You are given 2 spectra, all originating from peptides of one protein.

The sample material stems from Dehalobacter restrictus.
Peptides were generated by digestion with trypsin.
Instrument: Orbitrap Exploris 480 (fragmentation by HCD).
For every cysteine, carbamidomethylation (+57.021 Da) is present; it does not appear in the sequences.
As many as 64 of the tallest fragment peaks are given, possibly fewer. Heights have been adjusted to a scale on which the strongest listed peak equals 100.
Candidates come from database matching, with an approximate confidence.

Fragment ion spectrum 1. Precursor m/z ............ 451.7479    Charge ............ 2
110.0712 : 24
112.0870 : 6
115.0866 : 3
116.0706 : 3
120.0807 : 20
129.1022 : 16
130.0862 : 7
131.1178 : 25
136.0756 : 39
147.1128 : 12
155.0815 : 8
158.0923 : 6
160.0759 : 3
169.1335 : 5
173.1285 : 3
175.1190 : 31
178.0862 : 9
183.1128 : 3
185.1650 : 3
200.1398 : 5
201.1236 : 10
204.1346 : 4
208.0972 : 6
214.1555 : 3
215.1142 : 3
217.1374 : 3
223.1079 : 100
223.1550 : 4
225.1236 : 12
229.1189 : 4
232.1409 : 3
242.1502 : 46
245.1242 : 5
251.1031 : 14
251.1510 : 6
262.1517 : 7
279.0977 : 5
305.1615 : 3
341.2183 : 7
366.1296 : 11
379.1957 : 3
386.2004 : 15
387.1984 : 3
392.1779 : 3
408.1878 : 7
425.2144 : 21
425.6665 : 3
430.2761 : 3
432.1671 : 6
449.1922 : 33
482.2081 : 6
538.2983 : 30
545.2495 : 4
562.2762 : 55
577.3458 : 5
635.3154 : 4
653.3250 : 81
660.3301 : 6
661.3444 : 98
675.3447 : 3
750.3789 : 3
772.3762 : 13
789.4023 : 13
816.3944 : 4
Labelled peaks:
| m/z | ion |
|---|---|
| 661.34 | y6 |
| 562.28 | y5 |
| 242.15 | b2 |
| 449.19 | y4 |
| 175.12 | y1 |
| 772.38 | y7-NH3 |
| 789.40 | y7 |
| 225.12 | b2-NH3 |
| 341.22 | b3 |
| 432.17 | y4-NH3 |
| 112.09 | Imm-R-NH3 |
| 158.09 | y1-NH3 |
| 545.25 | y5-NH3 |
| 214.16 | a2 |
| 232.14 | y2 |
| 215.11 | y2-NH3 |
ID: IQVIGCGR (99%)

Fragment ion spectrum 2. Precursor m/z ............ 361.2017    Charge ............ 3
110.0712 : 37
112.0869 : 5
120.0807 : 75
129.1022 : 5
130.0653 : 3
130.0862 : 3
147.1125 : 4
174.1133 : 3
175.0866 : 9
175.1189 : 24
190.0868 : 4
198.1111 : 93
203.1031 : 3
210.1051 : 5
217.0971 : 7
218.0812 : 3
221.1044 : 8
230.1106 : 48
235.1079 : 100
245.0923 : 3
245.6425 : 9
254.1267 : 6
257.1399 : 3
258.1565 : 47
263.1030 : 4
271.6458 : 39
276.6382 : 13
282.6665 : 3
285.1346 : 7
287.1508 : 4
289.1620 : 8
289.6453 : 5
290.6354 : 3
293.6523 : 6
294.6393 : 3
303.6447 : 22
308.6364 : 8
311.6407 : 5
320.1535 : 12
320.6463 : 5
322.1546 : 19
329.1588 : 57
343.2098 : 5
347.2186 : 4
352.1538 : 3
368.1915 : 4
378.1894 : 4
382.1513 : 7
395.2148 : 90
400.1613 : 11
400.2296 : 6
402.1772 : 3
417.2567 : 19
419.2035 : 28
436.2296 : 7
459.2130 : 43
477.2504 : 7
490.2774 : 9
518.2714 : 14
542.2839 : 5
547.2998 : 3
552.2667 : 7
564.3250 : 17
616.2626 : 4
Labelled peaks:
| m/z | ion |
|---|---|
| 120.08 | Imm-F |
| 419.20 | b3 |
| 417.26 | y3 |
| 564.33 | y4 |
| 518.27 | b4 |
| 490.28 | a4 |
| 400.23 | y3-NH3 |
| 210.11 | b3++ |
| 112.09 | Imm-R-NH3 |
| 129.10 | y1-H2O |
| 287.15 | b2-NH3 |
| 147.11 | y1 |
| 282.67 | y4++ |
| 130.09 | y1-NH3 |
| 402.18 | b3-NH3 |
| 547.30 | y4-NH3 |
ID: FRDVFNRK (99%)

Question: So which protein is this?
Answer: tRNA pseudouridine synthase A (truA, A0A857DMH0).

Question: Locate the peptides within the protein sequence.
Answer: IQVIGCGR (39-46), FRDVFNRK (115-122).

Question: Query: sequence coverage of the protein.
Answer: The protein has 239 residues and they cover 16 of them (7%).